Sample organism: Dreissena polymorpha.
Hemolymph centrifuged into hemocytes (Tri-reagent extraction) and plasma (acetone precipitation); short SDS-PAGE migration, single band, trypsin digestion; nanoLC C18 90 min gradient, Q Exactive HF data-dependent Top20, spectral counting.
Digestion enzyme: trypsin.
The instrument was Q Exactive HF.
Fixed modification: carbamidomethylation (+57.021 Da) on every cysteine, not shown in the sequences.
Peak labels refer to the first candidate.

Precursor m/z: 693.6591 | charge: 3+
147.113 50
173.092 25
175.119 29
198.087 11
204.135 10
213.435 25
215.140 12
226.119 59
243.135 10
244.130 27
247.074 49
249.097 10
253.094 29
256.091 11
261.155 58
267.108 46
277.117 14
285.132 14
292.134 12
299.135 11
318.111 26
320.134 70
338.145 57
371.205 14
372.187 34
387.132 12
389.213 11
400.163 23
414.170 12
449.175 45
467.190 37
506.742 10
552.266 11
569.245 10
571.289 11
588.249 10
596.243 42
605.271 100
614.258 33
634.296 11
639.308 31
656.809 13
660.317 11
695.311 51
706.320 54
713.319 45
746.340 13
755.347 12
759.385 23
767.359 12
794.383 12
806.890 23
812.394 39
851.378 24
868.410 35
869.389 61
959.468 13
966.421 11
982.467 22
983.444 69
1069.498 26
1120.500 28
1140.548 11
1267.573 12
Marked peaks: 147.113 y1+ +K | 261.155 y2+ +N | 389.213 y3+ +Q | 639.308 y5+ +SY | 767.359 y6+ +Q | 868.410 y7+ +T | 983.444 y8+ +D | 1120.500 y9+ +H | 1267.573 y10+ +F | 634.296 y10++ | 806.890 y13++ +FVV | 338.145 b3+ +EAH | 467.190 b4+ +E | 614.258 b5+ +F | 713.319 b6+ +V | 812.394 b7+ +V | 959.468 b8+ +F | 656.809 b11++ +HDT | 244.130 y2-NH3+ | 371.205 y3-H2O+ | 372.187 y3-NH3+ | 851.378 y7-NH3+ | 966.421 y8-NH3+ | 320.134 b3-H2O+ | 449.175 b4-H2O+ | 596.243 b5-H2O+ | 695.311 b6-H2O+ | 794.383 b7-H2O+ | 755.347 b13-H2O++ | 173.092 a2+ | 249.097 HE-H2O internal | 253.094 HD internal | 267.108 HE internal | 277.117 EF internal | 285.132 FH internal | 400.163 FHD internal
Interpretation: EAHEFVVFHDTQSYQNK, 99%
Molecular formula: C93H131N25O30
Theoretical neutral mass: 2077.9494 Da
Intensity explained: 62%
Bonds covered: 13 of 16
Organism: Dreissena polymorpha
Precursor neutral mass: 2077.955 Da